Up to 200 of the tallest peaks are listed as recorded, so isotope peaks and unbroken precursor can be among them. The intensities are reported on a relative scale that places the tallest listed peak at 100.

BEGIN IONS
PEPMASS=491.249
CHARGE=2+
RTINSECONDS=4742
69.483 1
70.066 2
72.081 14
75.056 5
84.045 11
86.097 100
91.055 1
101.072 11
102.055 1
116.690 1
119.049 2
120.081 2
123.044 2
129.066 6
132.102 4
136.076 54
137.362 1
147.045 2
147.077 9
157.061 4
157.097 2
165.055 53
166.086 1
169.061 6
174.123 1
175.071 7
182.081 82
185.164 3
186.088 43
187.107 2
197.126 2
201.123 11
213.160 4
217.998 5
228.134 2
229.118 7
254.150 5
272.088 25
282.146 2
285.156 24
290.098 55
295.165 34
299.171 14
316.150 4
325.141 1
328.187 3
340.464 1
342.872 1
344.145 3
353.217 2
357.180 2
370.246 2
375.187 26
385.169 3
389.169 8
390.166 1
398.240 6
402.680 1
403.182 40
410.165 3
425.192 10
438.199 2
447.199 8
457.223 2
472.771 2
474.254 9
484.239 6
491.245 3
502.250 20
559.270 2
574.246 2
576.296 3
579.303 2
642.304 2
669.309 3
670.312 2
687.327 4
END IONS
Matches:
1) SSDIVGQLY (0.99)
Mods: none | Theoretical neutral mass: 980.4815 Da | Taxon: Homo sapiens | Stretches of unproven order: none
Assigned peaks: 182.08: y1 +Y, 295.17: y2 +L, 175.07: b2 +SS, 290.10: b3 +D, 403.18: b4 +I, 502.25: b5 +V, 559.27: b6 +G, 687.33: b7 +Q, 157.06: b2-H2O, 272.09: b3-H2O, 385.17: b4-H2O, 484.24: b5-H2O, 147.08: a2, 375.19: a4, 474.25: a5, 491.25: p^2+, 157.10: internal VG, 185.16: internal IV-CO, 186.09: internal GQ, 201.12: internal DI-CO, 213.16: internal IV, 229.12: internal DI, 285.16: internal VGQ, 299.17: internal GQL, 316.15: internal SDI, 328.19: internal DIV, 398.24: internal IVGQ, 72.08: immonium V, 84.05: immonium Q-NH3, 86.10: immonium L/I, 101.07: immonium Q, 136.08: immonium Y

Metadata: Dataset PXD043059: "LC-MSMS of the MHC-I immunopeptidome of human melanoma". Source organism: Homo sapiens. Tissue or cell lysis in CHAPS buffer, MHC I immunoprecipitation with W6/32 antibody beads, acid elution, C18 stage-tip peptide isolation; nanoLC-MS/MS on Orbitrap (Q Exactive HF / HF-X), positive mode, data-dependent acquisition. Sample details: extract: MHC class I immunoprecipitated peptides. Sample preparation did not include digestion with a protease.